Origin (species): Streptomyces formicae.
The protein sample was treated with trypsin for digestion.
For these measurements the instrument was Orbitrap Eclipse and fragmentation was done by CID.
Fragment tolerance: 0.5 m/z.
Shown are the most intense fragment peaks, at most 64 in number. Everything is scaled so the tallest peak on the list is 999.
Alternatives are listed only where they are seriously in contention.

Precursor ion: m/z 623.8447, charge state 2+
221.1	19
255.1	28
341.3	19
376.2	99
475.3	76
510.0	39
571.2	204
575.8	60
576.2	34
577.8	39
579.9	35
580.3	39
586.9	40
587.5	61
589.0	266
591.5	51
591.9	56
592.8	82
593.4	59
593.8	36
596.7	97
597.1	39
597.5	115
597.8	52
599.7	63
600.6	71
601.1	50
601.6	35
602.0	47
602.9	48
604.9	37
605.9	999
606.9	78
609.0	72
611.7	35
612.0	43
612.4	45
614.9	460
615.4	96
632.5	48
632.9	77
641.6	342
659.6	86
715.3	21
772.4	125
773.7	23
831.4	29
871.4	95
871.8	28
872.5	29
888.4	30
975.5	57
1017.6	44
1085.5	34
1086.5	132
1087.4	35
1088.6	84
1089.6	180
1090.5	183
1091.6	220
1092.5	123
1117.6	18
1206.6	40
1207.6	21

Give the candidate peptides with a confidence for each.
#1 [TMTpro]-AVGGGANGSPR [very strong]

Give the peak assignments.
- 715.3: y8
- 772.4: y9
- 871.4: y10
- 376.2: b1
- 475.3: b2
- 831.4: b7
- 888.4: b8
- 975.5: b9
- 255.1: y2-NH3
- 571.2: b4-H2O
- 614.9: precursor-H2O++

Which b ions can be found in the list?
b1, b2, b7, b8 and b9.

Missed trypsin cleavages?
No site was missed.

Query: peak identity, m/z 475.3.
What appears at m/z 475.3 is b2, namely the first 2 residues (AV), charge 1+.

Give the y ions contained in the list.
y8, y9 and y10.